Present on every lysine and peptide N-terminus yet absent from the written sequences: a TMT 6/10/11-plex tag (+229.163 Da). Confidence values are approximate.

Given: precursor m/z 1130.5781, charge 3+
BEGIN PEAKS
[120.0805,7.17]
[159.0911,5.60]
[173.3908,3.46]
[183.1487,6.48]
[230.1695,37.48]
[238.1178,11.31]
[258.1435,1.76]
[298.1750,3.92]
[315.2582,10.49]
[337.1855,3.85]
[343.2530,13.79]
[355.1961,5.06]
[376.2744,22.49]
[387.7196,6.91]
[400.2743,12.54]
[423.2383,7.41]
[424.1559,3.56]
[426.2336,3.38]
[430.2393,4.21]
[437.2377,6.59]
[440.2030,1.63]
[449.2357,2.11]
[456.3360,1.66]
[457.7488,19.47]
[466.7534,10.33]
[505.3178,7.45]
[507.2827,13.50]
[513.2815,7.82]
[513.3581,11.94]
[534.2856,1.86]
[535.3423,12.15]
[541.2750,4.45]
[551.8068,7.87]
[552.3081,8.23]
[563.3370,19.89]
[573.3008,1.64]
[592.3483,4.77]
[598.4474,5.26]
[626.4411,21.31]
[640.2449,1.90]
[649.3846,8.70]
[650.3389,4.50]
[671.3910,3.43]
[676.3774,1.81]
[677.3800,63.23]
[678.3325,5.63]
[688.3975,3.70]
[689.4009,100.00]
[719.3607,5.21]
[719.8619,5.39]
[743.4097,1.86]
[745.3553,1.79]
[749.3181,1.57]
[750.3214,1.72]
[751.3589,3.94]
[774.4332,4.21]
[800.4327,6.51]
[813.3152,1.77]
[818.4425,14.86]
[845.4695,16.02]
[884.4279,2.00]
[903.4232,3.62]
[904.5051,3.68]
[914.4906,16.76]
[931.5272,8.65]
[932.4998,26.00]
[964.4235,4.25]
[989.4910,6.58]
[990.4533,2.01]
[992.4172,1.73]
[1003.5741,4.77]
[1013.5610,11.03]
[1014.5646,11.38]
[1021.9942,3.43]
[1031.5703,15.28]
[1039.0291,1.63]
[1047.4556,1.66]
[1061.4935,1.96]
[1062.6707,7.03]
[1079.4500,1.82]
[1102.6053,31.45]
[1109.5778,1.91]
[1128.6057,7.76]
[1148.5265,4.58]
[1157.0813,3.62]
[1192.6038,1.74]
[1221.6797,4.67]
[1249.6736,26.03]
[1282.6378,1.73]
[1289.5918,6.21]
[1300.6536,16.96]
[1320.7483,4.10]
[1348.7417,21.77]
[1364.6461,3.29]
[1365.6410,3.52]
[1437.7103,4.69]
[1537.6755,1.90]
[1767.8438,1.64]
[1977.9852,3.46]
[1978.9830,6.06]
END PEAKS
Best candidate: IGYNPASVAFVPISGWHGDNM[Oxidation]LEPSEK
P(correct): 99%
Close rivals: none in contention
Precursor error: -1.3 ppm
Intensity explained: 74%
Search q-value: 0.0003
Protein: Elongation factor 1-alpha 2 (eEF1alpha2, P05303)
Position in protein: 181-207
Protein's organism: Drosophila melanogaster
Order taken from the database: P12-W16, G18-D19, N20-M21
Labelled peaks:
- imm. F, 120.08
- imm. W, 159.09
- tag ion, 230.17
- int(ASV), 258.14
- int(PIS), 298.18
- a1, 315.26
- b1, 343.25
- int(PASV), 355.20
- y1, 376.27
- b2, 400.27
- int(HGDN), 424.16
- int(PASVA), 426.23
- y6-NH3²⁺, 457.75
- y2, 505.32
- a3, 535.34
- int(PISGW), 541.28
- b3, 563.34
- int(PASVAF), 573.30
- y3, 592.35
- a4, 649.38
- y4-H2O, 671.39
- b4, 677.38
- int(PISGWH), 678.33
- y4, 689.40
- y11-CH4SO²⁺, 719.36
- y11-CH4SO²⁺ isotope, 719.86
- y11²⁺, 751.36
- b5, 774.43
- y5-H2O, 800.43
- y5, 818.44
- b6, 845.47
- a7, 904.51
- b7-H2O, 914.49
- y6, 931.53
- b7, 932.50
- a8, 1003.57
- y7-CH4SO, 1014.56
- b8, 1031.57
- b9, 1102.61
- y8-CH4SO, 1128.61
- y8, 1192.60
- a10, 1221.68
- b10, 1249.67
- y10-CH4SO, 1300.65
- a11, 1320.75
- b11, 1348.74
- y10, 1364.65
- y10 isotope, 1365.64
- y11-CH4SO, 1437.71
- y14-CH4SO, 1767.84
- y16-CH4SO, 1977.99
- y16-CH4SO isotope, 1978.98

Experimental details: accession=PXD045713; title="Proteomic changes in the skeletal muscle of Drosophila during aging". Origin (species): Drosophila melanogaster. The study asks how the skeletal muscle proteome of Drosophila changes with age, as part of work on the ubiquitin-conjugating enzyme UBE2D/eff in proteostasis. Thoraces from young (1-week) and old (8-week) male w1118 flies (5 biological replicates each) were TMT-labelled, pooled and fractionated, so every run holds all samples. Sample details: run type: fraction series; strain: w1118; material: thorax (skeletal muscle), male; mixed conditions: age 1 week and 8 weeks; fraction: 4. Proteolytic enzyme: trypsin. Instrument and fragmentation method: Orbitrap Fusion, HCD.